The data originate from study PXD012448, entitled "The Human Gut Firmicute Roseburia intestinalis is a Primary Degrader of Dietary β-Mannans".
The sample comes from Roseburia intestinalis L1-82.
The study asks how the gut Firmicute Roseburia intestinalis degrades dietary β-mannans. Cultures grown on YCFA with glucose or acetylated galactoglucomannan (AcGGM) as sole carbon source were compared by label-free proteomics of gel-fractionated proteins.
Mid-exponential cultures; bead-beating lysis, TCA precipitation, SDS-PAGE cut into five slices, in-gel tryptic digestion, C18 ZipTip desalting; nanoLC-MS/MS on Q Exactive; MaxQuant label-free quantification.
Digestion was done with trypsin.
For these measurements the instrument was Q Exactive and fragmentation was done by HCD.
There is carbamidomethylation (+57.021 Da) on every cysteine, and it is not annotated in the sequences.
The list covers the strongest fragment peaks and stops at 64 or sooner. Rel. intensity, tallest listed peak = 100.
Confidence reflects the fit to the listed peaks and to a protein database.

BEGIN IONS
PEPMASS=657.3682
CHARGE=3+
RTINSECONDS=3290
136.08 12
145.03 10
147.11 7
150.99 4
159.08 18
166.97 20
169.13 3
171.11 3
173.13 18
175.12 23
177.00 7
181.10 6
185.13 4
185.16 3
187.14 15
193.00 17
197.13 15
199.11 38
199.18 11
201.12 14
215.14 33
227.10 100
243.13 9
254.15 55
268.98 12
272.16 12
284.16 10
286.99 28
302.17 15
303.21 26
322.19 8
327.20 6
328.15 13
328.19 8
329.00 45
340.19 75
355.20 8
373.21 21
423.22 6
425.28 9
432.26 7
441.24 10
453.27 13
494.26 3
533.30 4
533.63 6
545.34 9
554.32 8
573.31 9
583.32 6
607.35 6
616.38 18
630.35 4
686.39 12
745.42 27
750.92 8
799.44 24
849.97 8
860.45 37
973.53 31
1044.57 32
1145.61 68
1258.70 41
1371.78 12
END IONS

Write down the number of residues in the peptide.
A total of 18 residues.

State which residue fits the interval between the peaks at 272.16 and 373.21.
Gap 101.05: threonine (T), residue mass 101.05.

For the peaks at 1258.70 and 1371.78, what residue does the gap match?
With a residue mass of 113.08, leucine or isoleucine (L/I) matches the gap of 113.08.

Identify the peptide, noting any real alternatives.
{"ASLTPEIITALDEALEKR": "very strong, 99%"}

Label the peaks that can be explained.
- b2, 159.08
- internal TP-CO, 171.11
- internal SL-CO, 173.13
- y1, 175.12
- internal TP-H2O, 181.10
- internal AL, 185.13
- internal LT-CO, 187.14
- internal LT-H2O, 197.13
- internal TP, 199.11
- internal SL, 201.12
- internal LT, 215.14
- internal PE, 227.10
- internal EI, 243.13
- b3-H2O, 254.15
- b3, 272.16
- internal SLT-H2O, 284.16
- internal SLT, 302.17
- y2, 303.21
- internal TPE, 328.15
- internal PEI, 340.19
- b4-H2O, 355.20
- b4, 373.21
- y3, 432.26
- internal LTPE, 441.24
- internal PEII, 453.27
- y4, 545.34
- internal PEIIT, 554.32
- y10^2, 573.31
- y5, 616.38
- y12^2, 686.39
- y6, 745.42
- y13^2, 750.92
- y14^2, 799.44
- y15^2, 849.97
- y7, 860.45
- y8, 973.53
- y9, 1044.57
- y10, 1145.61
- y11, 1258.70
- y12, 1371.78

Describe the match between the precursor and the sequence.
The expected m/z is 657.3650, making the error +4.9 ppm.

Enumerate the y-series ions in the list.
y1, y2, y3, y4, y5, y6, y7, y8, y9, y10, y11, y12, y13, y14 and y15.

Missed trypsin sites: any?
Count: 1. Location: after K17.